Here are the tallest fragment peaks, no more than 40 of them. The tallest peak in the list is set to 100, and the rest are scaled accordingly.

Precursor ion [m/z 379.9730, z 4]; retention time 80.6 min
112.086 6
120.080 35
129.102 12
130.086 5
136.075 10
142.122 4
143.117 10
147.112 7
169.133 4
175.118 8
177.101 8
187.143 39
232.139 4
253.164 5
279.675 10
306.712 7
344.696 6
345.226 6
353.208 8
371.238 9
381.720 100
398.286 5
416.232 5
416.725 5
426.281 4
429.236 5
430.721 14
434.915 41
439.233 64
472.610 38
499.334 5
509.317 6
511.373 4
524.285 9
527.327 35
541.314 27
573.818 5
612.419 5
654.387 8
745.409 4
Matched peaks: 381.720 [y7++]; 439.233 [y8++]; 434.915 [y12+++]; 187.143 [a2]; 472.610 [y13+++]; 527.327 [b5]; 120.080 [Imm-F]; 541.314 [y5-NH3]; 430.721 [y8-NH3++]; 279.675 [y5++]; 371.238 [b3]; 524.285 [y10++]; 175.118 [y1]; 353.208 [y6++]; 345.226 [y3]; 509.317 [b5-H2O]; 112.086 [Imm-R-NH3]; 344.696 [y6-NH3++]; 573.818 [y11++]; 499.334 [a5]; 232.139 [y2]; 426.281 [int(IRVG)]; 745.409 [y7-NH3]
Peptide call: TIRVGIN[+0.9840]GFGRIGR
Match probability: 99%
Modified residues: deamidation on N7 | Error: -0.3 ppm | Explained intensity: 82% | Bonds covered: 12 of 13 | Neutral mass: 1515.863 Da

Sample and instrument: Recorded for this sample: organism: Homo sapiens; material: dental calculus (archaeological). The proteins underwent trypsin digestion. Instrument = Q Exactive Plus; fragmentation = HCD.